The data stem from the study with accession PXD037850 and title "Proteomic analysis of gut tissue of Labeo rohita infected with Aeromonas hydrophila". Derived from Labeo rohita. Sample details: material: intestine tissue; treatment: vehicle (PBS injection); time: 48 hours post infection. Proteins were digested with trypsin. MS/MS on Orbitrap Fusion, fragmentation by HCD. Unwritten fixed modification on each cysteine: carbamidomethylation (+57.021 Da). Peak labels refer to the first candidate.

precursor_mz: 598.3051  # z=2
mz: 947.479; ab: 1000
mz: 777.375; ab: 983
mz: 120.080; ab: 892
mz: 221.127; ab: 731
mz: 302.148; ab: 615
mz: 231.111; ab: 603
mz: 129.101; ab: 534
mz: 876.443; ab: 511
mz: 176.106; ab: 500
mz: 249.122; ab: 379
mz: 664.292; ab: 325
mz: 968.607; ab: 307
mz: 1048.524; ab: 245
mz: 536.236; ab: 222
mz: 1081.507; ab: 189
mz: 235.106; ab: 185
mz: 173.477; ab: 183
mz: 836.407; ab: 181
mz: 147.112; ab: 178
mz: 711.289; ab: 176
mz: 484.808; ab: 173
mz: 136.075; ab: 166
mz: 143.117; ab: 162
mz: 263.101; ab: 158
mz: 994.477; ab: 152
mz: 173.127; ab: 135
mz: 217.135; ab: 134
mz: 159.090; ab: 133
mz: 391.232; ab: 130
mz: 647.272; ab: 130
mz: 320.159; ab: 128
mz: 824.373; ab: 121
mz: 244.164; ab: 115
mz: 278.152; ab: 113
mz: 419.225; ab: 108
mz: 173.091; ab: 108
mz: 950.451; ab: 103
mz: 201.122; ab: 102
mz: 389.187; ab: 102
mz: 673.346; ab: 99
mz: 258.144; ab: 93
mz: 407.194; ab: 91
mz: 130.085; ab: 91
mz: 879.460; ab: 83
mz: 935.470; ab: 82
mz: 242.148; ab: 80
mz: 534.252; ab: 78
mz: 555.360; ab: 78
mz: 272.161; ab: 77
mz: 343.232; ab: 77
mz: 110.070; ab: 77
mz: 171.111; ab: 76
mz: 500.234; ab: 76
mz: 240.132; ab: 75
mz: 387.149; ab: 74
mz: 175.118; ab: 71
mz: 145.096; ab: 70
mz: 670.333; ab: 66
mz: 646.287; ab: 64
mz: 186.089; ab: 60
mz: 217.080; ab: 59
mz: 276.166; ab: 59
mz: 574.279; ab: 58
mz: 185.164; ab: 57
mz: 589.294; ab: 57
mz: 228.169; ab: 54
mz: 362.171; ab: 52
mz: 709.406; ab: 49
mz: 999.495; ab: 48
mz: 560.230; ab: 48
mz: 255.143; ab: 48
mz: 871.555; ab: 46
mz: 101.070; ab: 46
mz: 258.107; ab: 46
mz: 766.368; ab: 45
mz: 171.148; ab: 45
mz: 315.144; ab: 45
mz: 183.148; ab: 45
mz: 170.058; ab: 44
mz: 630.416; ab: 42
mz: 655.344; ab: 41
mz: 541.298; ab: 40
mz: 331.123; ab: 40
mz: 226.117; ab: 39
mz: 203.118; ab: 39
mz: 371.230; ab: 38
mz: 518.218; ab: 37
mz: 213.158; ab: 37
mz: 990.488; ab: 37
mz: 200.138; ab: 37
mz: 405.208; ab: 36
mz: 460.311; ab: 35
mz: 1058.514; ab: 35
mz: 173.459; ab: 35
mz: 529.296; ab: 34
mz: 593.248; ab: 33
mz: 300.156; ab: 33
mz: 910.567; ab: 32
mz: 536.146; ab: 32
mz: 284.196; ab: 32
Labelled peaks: 147.112 [y1]; 278.152 [y2]; 407.194 [y3]; 536.236 [y4]; 664.292 [y5]; 777.375 [y6]; 876.443 [y7]; 947.479 [y8]; 1048.524 [y9]; 249.122 [b2]; 320.159 [b3]; 419.225 [b4]; 129.101 [y1-H2O]; 130.085 [y1-NH3]; 646.287 [y5-H2O]; 647.272 [y5-NH3]; 231.111 [b2-H2O]; 302.148 [b3-H2O]; 221.127 [a2]; 391.232 [a4]; 589.294 [parent-H2O^2]; 143.117 [internal AV-CO]; 145.096 [internal TA-CO]; 171.111 [internal AV]; 173.091 [internal TA]; 185.164 [internal VI-CO]; 213.158 [internal VI]; 242.148 [internal IQ]; 258.107 [internal QE]; 272.161 [internal TAV]; 284.196 [internal AVI]; 387.149 [internal QEE]; 500.234 [internal IQEE]; 101.070 [immonium Q]; 120.080 [immonium F]
Best match: FTAVIQEEMK
Reliability: confident, 99%
Mods: none
Formula: C53H86N12O17S
Monoisotopic mass: 1194.5955 Da
Matched intensity: 61%
Further peaks fit a co-eluting peptide: DFVYVSQDPK (2+), giving 244.164 [y2]; 263.101 [b2]; 362.171 [b3]; 574.279 [y5]; 673.346 [y6]; 836.407 [y7]; 935.470 [y8]